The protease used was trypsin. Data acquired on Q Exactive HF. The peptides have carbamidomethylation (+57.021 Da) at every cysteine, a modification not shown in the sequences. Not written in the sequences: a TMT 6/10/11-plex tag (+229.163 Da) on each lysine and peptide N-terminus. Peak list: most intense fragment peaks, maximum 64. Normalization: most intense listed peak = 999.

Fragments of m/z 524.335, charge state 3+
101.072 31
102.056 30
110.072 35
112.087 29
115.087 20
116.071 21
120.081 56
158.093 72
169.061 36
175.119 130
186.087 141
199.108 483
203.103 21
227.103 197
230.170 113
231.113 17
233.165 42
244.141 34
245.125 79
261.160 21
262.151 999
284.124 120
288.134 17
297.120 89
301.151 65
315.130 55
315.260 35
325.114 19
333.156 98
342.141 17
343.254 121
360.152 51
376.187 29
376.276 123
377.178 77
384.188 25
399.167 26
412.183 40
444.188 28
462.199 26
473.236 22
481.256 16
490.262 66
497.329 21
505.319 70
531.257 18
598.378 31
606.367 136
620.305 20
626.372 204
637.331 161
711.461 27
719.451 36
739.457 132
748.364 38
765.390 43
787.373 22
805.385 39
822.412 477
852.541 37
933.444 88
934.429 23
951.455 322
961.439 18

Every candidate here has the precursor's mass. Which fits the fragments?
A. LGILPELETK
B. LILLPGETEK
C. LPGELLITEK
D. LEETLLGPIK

C fits best. Matches (b and y ions) = 5 for A, 4 for B, 9 for C and 2 for D.

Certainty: 99%
Ions assigned: imm E = 102.056; cleaved tag = 230.170; a(1) = 315.260; b(1) = 343.254; y(1) = 376.276; b(3) = 497.329; y(2) = 505.319; a(4) = 598.378; y(3) = 606.367; b(4) = 626.372; a(5) = 711.461; y(4) = 719.451; b(5) = 739.457; b(6) = 852.541